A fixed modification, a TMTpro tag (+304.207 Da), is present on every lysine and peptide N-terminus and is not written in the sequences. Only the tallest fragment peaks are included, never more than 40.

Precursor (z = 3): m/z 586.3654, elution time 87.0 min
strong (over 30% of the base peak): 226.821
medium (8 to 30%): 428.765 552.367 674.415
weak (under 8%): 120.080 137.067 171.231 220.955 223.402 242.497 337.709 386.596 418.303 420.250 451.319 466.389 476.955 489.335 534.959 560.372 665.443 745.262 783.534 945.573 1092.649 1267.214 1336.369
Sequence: LAANLSAFITK
Confidence: 99%
Mods: only the fixed ones
Elemental formula: C69[13C]14H139N15[15N]4O21
Precursor mass error: -0.0 ppm
Explained intensity: 24%
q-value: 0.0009
From protein: VWFA domain-containing protein (Bd0625, Q6MQ58)
Stretches of unproven order: L1-A2, L5-A7, F8-I9
Marked peaks: 120.080 -> imm(F) | 451.319 -> y1+ | 489.335 -> b2+ | 552.367 -> y2+ | 560.372 -> b3+ | 674.415 -> b4+ | 945.573 -> b7+

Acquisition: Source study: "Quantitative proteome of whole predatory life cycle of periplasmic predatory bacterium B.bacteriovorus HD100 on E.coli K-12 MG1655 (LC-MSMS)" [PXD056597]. Source organism: Bdellovibrio bacteriovorus HD100. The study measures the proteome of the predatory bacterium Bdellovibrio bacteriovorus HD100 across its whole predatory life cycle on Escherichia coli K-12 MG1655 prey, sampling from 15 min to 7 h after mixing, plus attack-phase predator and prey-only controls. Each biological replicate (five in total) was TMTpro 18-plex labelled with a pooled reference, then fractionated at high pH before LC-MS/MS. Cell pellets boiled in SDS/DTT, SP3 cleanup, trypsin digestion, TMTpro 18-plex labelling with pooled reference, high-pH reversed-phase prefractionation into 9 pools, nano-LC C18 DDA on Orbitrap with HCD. Sample details: strain: HD100 and K-12 MG1655; material: cell pellet; genotype: wild type; medium: Ca/HEPES buffer. The proteins were cleaved with trypsin. For these measurements the instrument was Orbitrap Fusion Lumos.